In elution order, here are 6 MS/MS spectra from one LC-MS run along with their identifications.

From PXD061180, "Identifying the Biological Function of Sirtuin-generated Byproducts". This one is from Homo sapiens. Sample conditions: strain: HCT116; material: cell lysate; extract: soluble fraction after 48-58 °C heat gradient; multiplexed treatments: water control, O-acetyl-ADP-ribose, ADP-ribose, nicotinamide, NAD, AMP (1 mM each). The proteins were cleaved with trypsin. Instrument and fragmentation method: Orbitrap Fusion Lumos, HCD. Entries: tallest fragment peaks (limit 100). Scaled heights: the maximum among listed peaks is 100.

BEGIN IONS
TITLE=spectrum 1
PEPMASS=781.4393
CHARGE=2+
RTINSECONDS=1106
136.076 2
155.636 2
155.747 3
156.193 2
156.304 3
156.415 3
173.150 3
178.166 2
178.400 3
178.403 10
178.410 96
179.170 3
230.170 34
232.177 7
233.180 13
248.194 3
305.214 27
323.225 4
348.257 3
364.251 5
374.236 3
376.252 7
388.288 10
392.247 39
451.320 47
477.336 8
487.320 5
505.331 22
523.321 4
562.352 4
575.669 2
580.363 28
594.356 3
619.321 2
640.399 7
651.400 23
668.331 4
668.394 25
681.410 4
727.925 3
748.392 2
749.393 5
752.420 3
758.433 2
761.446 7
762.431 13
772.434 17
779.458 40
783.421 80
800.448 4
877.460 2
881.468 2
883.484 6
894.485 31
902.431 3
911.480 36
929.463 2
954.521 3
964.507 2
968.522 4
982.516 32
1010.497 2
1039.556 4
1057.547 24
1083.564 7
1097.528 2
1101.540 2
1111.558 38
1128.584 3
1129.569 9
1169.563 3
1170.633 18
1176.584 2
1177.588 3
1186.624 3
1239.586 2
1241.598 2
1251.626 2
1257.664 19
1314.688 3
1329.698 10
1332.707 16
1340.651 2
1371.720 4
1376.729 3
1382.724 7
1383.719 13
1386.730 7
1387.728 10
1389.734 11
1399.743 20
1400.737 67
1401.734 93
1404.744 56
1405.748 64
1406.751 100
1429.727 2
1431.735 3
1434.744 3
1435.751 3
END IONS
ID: [TMTpro]-AFAGTETEK[TMTpro]
Probability: 98%
Runners-up: none
Error: -0.3 ppm
Share of listed intensity explained: 17%
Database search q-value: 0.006
Residues whose order the peaks leave open: G4-T5
Fragment ions:
whole tag	305.214
a1+	348.257
b1+	376.252
y1+	451.320
b2+	523.321
y2-H2O+	562.352
y2+	580.363
b3+	594.356
y3+	681.410
b5+	752.420
precursor-H2O++	772.434
b6+	881.468
a7+	954.521
b7-H2O+	964.507
y6+	968.522
b7+	982.516
y7+	1039.556
a8+	1083.564
b8+	1111.558
y8+	1186.624

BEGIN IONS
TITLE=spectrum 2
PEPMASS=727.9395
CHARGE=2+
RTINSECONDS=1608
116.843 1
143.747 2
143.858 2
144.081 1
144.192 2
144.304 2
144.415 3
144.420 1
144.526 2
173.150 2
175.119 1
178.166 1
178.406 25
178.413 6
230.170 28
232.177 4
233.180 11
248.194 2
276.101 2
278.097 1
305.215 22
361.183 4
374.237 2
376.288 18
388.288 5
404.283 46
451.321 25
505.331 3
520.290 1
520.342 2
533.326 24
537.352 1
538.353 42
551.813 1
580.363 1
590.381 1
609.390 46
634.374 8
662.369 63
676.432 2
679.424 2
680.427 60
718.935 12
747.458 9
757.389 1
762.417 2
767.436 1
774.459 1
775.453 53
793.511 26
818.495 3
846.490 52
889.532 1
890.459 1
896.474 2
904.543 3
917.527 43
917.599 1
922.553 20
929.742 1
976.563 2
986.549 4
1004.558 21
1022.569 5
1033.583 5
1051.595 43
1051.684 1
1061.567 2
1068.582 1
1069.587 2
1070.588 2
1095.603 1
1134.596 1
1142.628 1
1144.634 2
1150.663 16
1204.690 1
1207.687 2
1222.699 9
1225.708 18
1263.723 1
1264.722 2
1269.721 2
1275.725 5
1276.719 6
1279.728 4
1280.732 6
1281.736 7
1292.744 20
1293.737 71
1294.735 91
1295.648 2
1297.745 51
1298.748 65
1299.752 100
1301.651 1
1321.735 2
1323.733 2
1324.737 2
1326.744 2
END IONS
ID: [TMTpro]-VEEIAASK[TMTpro]
Probability: 99%
Runners-up: none
Error: +0.5 ppm
Share of listed intensity explained: 51%
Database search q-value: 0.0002
Residues whose order the peaks leave open: none
Fragment ions:
whole tag	305.215
a1+	376.288
b1+	404.283
y1+	451.321
a2+	505.331
y2-H2O+	520.342
b2+	533.326
y2+	538.353
y3+	609.390
a3+	634.374
b3+	662.369
y4+	680.427
precursor-H2O++	718.935
a4+	747.458
b4+	775.453
y5+	793.511
a5+	818.495
b5+	846.490
a6+	889.532
y6-H2O+	904.543
b6+	917.527
y6+	922.553
a7+	976.563
b7-H2O+	986.549
b7+	1004.558
y7-H2O+	1033.583
y7+	1051.595

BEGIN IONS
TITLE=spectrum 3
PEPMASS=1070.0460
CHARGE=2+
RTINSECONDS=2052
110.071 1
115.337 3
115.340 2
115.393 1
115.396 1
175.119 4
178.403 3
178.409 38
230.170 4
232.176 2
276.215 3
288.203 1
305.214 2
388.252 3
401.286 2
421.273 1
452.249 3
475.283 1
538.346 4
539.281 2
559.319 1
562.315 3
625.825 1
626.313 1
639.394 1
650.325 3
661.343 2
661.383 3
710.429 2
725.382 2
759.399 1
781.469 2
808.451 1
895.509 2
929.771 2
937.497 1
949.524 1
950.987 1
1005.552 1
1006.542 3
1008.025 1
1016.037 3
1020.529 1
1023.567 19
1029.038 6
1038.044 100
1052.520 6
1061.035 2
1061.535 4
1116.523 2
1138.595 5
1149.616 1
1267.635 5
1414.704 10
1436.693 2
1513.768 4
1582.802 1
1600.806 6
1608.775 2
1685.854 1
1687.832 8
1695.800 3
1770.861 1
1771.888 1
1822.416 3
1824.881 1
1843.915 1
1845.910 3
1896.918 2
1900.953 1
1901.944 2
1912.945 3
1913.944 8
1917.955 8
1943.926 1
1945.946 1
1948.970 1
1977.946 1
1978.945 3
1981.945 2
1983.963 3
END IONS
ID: [TMTpro]-M[Oxidation]SSVFEDQNAATHLIR
Probability: 99%
Runners-up: none
Error: +1.1 ppm
Share of listed intensity explained: 61%
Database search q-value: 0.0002
Residues whose order the peaks leave open: none
Fragment ions:
immonium H	110.071
y1+	175.119
y2+	288.203
whole tag	305.214
y3+	401.286
b1+	452.249
b2-CH4SO+	475.283
y4+	538.346
b2+	539.281
b3-CH4SO+	562.315
b3+	626.313
y5+	639.394
b4-CH4SO+	661.383
y6+	710.429
b4+	725.382
y7+	781.469
b5-CH4SO+	808.451
y8+	895.509
b6-CH4SO+	937.497
y9-H2O+	1005.552
y9-NH3+	1006.542
y9+	1023.567
precursor-CH4SO++	1038.044
b7-CH4SO+	1052.520
precursor-H2O++	1061.035
precursor-NH3++	1061.535
b7+	1116.523
y10+	1138.595
y11+	1267.635
y12+	1414.704
b11-CH4SO+	1436.693
y13+	1513.768
y14-H2O+	1582.802
y14+	1600.806
y15+	1687.832

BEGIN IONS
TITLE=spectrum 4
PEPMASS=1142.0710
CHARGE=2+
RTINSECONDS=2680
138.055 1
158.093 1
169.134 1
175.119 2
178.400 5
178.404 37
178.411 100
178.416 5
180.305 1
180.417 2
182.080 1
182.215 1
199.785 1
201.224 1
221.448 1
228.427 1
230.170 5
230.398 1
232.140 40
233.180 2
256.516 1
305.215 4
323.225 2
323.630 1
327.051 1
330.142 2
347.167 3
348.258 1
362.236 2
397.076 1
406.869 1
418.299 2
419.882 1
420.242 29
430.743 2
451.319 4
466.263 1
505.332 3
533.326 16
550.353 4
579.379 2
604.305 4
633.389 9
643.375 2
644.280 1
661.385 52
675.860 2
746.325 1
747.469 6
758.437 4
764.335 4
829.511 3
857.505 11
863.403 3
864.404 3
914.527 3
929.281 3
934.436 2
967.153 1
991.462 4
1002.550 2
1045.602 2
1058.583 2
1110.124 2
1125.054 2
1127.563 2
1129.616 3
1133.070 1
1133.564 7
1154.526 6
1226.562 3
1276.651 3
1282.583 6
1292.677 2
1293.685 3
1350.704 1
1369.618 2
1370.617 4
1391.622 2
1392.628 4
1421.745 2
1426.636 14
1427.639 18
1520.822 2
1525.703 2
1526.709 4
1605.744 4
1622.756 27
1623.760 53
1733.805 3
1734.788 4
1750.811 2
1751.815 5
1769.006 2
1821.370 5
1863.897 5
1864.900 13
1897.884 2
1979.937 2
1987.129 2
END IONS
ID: [TMTpro]-DLQPVGSGAYGAVC[Carbamidomethyl]SAVDGR
Probability: 99%
Runners-up: none
Error: -0.5 ppm
Share of listed intensity explained: 49%
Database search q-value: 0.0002
Residues whose order the peaks leave open: S15-V17
Fragment ions:
y1-NH3+	158.093
y1+	175.119
y2+	232.140
whole tag	305.215
y3-NH3+	330.142
y3+	347.167
b1+	420.242
a2+	505.332
b2+	533.326
y6+	604.305
a3+	633.389
b3-H2O+	643.375
b3+	661.385
y7-H2O+	746.325
b4+	758.437
y7+	764.335
a5+	829.511
b5+	857.505
y8+	863.403
y8+ 13C	864.404
b6+	914.527
y9+	934.436
y10+	991.462
b8+	1058.583
b9+	1129.616
precursor-H2O++	1133.070
precursor-NH3++	1133.564
y11+	1154.526
y13+	1282.583
b10+	1292.677
b10+ 13C	1293.685
y14+	1369.618
y15+	1426.636
y15+ 13C	1427.639
y16+	1525.703
y17-NH3+	1605.744
y17+	1622.756
y18-NH3+	1733.805
y18+	1750.811
y19+	1863.897

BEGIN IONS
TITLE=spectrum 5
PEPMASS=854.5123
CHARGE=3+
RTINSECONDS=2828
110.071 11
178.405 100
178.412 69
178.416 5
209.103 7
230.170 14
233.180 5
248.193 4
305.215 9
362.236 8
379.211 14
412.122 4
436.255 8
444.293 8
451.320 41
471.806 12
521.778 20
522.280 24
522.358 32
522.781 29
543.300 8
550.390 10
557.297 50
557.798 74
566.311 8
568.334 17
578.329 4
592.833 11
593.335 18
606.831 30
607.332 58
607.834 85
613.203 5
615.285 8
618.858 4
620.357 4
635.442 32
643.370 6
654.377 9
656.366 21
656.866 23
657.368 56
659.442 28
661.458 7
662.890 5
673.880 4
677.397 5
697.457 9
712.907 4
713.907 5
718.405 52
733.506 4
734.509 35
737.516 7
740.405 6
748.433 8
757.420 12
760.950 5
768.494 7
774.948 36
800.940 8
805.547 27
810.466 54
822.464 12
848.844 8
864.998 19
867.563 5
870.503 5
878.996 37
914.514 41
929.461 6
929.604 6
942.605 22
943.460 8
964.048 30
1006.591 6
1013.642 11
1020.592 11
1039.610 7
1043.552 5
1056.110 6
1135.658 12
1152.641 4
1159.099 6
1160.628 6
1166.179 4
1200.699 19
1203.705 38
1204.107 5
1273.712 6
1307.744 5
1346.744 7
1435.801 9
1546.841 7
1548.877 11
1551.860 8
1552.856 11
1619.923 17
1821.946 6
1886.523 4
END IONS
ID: [TMTpro]-K[TMTpro]GPEDTAQLAHAVLAK[TMTpro]
Probability: 99%
Runners-up: none
Error: -0.3 ppm
Share of listed intensity explained: 36%
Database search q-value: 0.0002
Residues whose order the peaks leave open: G2-D5
Fragment ions:
immonium H	110.071
whole tag	305.215
int. AHAV	379.211
y1+	451.320
y6++	471.806
y2+	522.358
b5++	568.334
b6++	618.858
y3+	635.442
b7++	654.377
b8++	718.405
y4+	734.509
b1+	737.516
b9++	774.948
y5+	805.547
b10++	810.466
precursor-NH3+++	848.844
b11++	878.996
b12++	914.514
y6+	942.605
b13++	964.048
y7+	1013.642
b14++	1020.592
b15++	1056.110
b5+	1135.658
b7+	1307.744
b8+	1435.801
b9+	1548.877
b10+	1619.923

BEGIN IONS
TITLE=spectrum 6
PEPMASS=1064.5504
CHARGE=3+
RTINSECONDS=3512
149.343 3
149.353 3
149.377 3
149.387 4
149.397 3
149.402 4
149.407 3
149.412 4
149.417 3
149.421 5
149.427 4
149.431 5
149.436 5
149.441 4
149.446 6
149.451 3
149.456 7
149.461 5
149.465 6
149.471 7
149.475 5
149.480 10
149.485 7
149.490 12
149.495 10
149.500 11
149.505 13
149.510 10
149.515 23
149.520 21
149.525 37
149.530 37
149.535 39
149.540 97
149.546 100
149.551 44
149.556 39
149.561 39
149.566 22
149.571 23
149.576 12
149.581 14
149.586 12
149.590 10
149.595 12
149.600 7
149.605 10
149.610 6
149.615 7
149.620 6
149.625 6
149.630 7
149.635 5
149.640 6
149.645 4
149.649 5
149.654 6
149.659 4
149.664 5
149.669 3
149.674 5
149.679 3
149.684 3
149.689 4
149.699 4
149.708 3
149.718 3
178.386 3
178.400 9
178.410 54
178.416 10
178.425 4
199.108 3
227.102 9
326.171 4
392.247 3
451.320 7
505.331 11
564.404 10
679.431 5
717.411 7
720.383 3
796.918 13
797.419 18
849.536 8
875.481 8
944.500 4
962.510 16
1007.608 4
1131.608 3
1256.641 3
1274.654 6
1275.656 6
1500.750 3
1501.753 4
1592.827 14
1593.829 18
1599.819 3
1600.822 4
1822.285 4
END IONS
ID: [TMTpro]-SLPDSASPAGSPEVPGPC[Carbamidomethyl]SSSAGLDLK[TMTpro]
Probability: 90%
Runners-up: none
Error: -0.6 ppm
Share of listed intensity explained: 16%
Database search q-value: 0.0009
Residues whose order the peaks leave open: P3-D4, S5-A6, P8-S11, P12-E13, P15-S20, S21-A22, G23-L24
Fragment ions:
b1+	392.247
y1+	451.320
b2+	505.331
y2+	564.404
y3+	679.431
b4+	717.411
y13++	796.918
y13++ 13C	797.419
y5+	849.536
b6+	875.481
b7-H2O+	944.500
b7+	962.510
y7+	1007.608
b11-H2O+	1256.641
b11+	1274.654
b11+ 13C	1275.656
b13+	1500.750
b13+ 13C	1501.753
y13+	1592.827
y13+ 13C	1593.829
b14+	1599.819
b14+ 13C	1600.822